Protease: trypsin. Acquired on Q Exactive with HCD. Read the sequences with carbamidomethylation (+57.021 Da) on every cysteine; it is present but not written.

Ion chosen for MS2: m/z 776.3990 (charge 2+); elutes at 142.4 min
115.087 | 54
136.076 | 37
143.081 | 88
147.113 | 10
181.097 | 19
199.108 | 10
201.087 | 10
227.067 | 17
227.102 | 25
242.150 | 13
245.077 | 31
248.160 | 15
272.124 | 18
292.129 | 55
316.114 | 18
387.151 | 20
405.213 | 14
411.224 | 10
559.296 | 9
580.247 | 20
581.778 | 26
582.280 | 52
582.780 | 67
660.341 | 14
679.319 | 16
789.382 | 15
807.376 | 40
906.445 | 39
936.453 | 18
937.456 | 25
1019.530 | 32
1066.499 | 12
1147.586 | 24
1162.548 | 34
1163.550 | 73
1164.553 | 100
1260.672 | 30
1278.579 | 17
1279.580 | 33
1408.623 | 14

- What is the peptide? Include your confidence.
  YQLQLVQVSCGTR
Chance of being right: 0.99

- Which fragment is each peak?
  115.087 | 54 [unassigned]
136.076 | 37 [imm Y]
143.081 | 88 [unassigned]
147.113 | 10 [unassigned]
181.097 | 19 [unassigned]
199.108 | 10 [unassigned]
201.087 | 10 [unassigned]
227.067 | 17 [unassigned]
227.102 | 25 [unassigned]
242.150 | 13 [unassigned]
245.077 | 31 [unassigned]
248.160 | 15 [unassigned]
272.124 | 18 [unassigned]
292.129 | 55 [b2]
316.114 | 18 [unassigned]
387.151 | 20 [unassigned]
405.213 | 14 [b3]
411.224 | 10 [unassigned]
559.296 | 9 [unassigned]
580.247 | 20 [y5]
581.778 | 26 [unassigned]
582.280 | 52 [unassigned]
582.780 | 67 [unassigned]
660.341 | 14 [unassigned]
679.319 | 16 [y6]
789.382 | 15 [unassigned]
807.376 | 40 [y7]
906.445 | 39 [y8]
936.453 | 18 [unassigned]
937.456 | 25 [unassigned]
1019.530 | 32 [y9]
1066.499 | 12 [unassigned]
1147.586 | 24 [y10]
1162.548 | 34 [unassigned]
1163.550 | 73 [unassigned]
1164.553 | 100 [unassigned]
1260.672 | 30 [y11]
1278.579 | 17 [unassigned]
1279.580 | 33 [unassigned]
1408.623 | 14 [unassigned]

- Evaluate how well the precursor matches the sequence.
  The calculated m/z is 776.4010, so the error is -2.6 ppm.

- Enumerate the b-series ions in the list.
  b2 and b3.

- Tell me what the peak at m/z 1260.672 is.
  The ion y11 gives the peak at m/z 1260.672; it corresponds to the last 11 residues (LQLVQVSCGTR), charge 1+.